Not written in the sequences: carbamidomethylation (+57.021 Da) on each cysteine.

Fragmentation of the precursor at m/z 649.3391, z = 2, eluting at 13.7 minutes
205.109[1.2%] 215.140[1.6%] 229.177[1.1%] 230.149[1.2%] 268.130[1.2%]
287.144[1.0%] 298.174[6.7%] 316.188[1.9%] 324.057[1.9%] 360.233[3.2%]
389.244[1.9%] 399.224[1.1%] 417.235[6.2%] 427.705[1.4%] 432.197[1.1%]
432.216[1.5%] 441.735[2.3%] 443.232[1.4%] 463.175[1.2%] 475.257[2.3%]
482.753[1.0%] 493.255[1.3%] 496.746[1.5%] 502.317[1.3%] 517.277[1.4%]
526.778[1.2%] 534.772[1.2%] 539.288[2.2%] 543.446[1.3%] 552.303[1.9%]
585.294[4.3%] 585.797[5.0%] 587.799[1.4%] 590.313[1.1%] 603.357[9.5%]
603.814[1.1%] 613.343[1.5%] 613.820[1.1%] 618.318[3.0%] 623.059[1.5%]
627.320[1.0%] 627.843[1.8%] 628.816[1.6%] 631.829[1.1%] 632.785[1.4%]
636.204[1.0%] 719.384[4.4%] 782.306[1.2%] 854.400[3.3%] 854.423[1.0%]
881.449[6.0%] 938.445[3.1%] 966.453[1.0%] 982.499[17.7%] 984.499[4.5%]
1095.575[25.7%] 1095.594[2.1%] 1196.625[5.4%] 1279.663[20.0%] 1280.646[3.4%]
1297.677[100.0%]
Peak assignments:
- 360.23: y3 +GRK
- 475.26: y4 +D
- 603.36: y5 +K
- 881.45: y7 +YD
- 982.50: y8 +T
- 1095.58: y9 +L
- 1196.63: y10 +T
- 316.19: b3 +TTL
- 417.24: b4 +T
- 938.45: b8
- 432.22: y7-H2O²⁺
- 482.75: y8-H2O²⁺
- 539.29: y9-H2O²⁺
- 590.31: y10-NH3²⁺
- 298.17: b3-H2O
- 399.22: b4-H2O
- 1297.68: p
Top hit: TTLTYDKDGRK 99%
Matched intensity: 67%
Bond coverage: 7 of 10
Organism: Caulobacter vibrioides
Order taken from the database: Y5-D6, G9-K11

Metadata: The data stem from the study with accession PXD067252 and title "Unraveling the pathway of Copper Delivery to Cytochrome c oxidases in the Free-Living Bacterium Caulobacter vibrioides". Species: Caulobacter vibrioides NA1000. The sample: strain: NA1000; material: whole cells. Cleavage enzyme: trypsin. Measurements were performed with timsTOF Pro as the instrument.